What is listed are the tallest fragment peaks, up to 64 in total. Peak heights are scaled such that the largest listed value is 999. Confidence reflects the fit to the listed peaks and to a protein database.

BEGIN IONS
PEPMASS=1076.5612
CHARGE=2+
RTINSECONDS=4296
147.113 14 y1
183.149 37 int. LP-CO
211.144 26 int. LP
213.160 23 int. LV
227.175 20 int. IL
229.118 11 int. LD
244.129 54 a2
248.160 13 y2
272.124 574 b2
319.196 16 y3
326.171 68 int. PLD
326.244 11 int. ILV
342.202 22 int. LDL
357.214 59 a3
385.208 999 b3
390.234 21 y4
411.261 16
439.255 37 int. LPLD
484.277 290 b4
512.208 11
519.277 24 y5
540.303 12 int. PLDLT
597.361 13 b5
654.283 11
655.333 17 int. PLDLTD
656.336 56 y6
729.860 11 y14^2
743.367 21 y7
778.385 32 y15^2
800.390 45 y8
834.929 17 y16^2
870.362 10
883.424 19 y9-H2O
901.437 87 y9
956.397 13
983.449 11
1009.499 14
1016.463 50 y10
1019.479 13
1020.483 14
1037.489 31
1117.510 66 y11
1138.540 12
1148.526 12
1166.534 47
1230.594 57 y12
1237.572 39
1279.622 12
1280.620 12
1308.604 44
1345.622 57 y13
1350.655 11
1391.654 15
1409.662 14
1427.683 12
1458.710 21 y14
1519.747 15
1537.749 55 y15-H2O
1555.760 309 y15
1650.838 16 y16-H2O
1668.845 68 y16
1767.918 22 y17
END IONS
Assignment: (+43.01)-DILVLPLDLTDTGSHEAATK, 99%
Chemical formula: C93H154N24O34 | Protein's organism: Homo sapiens | Neutral mass: 2151.108 Da | Residues whose order the peaks leave open: D1-I2

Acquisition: This sample is of Homo sapiens origin. Experimental condition: clinical group: histologically normal; time: adult; material: monocytes; extract: basic reversed-phase peptide fractionation; method: basic reversed-phase fractionation, LTQ Orbitrap Elite; fraction: 23. The peptides come from proteins digested with trypsin. How were the ions fragmented? By HCD.